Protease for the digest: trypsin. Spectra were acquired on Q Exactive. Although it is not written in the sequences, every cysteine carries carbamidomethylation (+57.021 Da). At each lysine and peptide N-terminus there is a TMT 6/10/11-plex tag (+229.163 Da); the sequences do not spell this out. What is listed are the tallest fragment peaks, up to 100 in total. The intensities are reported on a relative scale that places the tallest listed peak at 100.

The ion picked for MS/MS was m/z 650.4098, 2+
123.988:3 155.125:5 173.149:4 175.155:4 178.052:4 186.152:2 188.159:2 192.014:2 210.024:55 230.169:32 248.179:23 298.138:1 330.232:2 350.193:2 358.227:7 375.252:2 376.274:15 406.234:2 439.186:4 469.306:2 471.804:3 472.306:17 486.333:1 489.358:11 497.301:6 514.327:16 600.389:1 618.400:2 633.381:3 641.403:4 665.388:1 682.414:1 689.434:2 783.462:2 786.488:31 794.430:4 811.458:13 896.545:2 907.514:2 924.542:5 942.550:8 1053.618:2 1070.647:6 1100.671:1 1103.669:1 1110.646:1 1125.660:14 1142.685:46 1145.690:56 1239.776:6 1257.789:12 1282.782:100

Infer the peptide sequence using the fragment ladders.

The precursor has m/z 650.4098 and charge 2+, which gives a neutral mass of 1298.805 Da.

Starting from water plus a proton (19.018), the y series reads from the C-terminus:
y1 376.274: +357.256 = K(+229.16)
y2 489.358: +113.084 = L/I
y3 618.400: +129.042 = E
y4 689.434: +71.034 = A
y5 786.488: +97.054 = P
From the end of the y ladder to the whole peptide (MH+): 513.32 = perhaps Q + R, after taking off the terminal +229.16 (order unknown)

In the b series, reading runs from the N-terminus and begins at a proton (1.007):
b1 358.227: +357.220 = Q with the terminal +229.16
b2 514.327: +156.100 = R
b4 682.414: +168.087 = perhaps A + P (order unknown)
b5 811.458: +129.044 = E
b6 924.542: +113.084 = L/I
MH+ - H2O - last b ion: 357.26 = K(+229.16)

Matched peptide: QRPAEIK. Calculated mass: 1298.808 Da. Note that the steps do not separate L from I.

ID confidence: firm, 99%
Identified fragments: [(230.17, "tag ion"), (298.14, "internal PAE"), (330.23, "a1+"), (358.23, "b1+"), (376.27, "y1+"), (406.23, "b5++"), (486.33, "a2+"), (489.36, "y2+"), (497.30, "b2-NH3+"), (514.33, "b2+"), (600.39, "y3-H2O+"), (618.40, "y3+"), (641.40, "parent-H2O++"), (665.39, "b4-NH3+"), (682.41, "b4+"), (689.43, "y4+"), (783.46, "a5+"), (786.49, "y5+"), (794.43, "b5-NH3+"), (811.46, "b5+"), (896.55, "a6+"), (907.51, "b6-NH3+"), (924.54, "b6+")]